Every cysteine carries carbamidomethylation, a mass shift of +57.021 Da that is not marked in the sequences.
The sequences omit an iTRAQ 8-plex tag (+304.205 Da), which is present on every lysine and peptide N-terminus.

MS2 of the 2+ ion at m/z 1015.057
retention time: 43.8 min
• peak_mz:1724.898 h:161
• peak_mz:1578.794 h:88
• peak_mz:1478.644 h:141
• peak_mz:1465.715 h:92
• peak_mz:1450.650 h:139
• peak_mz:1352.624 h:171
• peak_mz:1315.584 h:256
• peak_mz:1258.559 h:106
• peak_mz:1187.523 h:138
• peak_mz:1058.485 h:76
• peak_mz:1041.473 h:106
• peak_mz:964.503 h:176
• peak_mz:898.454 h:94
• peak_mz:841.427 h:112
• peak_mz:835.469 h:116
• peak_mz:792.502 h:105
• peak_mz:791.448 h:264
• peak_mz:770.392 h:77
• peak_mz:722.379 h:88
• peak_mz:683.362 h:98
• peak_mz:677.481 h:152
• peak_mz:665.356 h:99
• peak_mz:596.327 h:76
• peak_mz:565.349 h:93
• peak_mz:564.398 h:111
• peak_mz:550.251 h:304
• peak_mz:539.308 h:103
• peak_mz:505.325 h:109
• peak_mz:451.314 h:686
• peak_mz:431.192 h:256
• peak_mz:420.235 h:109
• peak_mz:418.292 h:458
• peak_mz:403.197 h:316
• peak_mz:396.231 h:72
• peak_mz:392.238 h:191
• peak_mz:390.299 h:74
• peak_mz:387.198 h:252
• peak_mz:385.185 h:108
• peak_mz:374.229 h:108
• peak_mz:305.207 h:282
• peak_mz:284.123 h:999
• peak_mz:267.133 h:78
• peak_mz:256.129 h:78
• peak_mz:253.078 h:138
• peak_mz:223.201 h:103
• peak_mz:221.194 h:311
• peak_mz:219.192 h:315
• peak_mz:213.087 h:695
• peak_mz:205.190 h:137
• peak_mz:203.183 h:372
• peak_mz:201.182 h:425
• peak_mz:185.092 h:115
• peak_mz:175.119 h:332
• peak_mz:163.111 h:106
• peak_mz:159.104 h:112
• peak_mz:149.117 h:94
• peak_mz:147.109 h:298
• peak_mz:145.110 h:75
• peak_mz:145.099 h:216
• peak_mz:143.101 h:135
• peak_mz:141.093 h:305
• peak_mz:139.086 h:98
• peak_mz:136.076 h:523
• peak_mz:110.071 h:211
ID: LSCGLEGTDDLIK - 99%
Mods: only the fixed ones
Share of listed intensity explained: 20%
Backbone bonds with an ion: 10 of 12
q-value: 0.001
Protein's organism: Penaeus vannamei
Peak labels: 390.299 is a1 | 418.292 is b1 | 451.314 is y1 | 505.325 is b2 | 564.398 is y2 | 665.356 is b3 | 677.481 is y3 | 722.379 is b4 | 792.502 is y4 | 835.469 is b5 | 964.503 is b6 | 1352.624 is b10 | 1465.715 is b11 | 1578.794 is b12

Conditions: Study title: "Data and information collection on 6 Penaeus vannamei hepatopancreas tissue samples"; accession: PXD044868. This one is from Penaeus vannamei. Recorded for this sample: material: hepatopancreas; treatment: white spot syndrome virus infection; time: 12 h post infection. Proteins were subjected to digestion with trypsin. Spectra from Q Exactive HF.